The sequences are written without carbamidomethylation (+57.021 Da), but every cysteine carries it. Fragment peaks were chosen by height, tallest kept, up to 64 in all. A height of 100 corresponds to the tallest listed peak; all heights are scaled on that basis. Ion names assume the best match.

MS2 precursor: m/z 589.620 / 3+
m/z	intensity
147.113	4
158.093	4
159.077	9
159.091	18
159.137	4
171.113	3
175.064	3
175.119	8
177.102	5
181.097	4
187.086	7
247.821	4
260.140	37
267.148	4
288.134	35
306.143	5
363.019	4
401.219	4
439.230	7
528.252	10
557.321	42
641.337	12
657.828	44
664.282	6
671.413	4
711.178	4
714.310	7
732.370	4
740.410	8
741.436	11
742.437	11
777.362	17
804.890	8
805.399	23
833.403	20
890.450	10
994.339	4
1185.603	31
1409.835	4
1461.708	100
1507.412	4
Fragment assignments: 175.119 y1, 439.230 y3, 1185.603 y9, 657.828 y10^2, 1461.708 y11, 804.890 y12^2, 833.403 y13^2, 159.077 b2, 306.143 b3, 158.093 y1-NH3, 288.134 b3-H2O
Ranked matches:
1. TGFFEYQAIRDTYR: almost certain
Modified residues: none
Chemical formula: C81H115N21O24
Calculated monoisotopic mass: 1765.8424 Da
Share of listed intensity explained: 49%
Cleavages seen: 7 of 13
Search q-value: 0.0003
Protein: Leucine--tRNA ligase (lars-1, Q09996)
Position in protein: 826-839
Measured neutral mass: 1765.838 Da
Order not fixed by the main ion series: Y6-D11, T12-Y13

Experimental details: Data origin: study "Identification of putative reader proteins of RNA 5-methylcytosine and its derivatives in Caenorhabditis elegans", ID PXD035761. Species: Caenorhabditis elegans. The sample: material: whole worm lysate, RNA bait pulldown; time: gravid adult; medium: NGM plates with E. coli HB101. Protein cleavage by trypsin. Recorded on Q Exactive. Peaks come from MaxQuant's processed lists, in which most multiply charged fragments are given as 1+.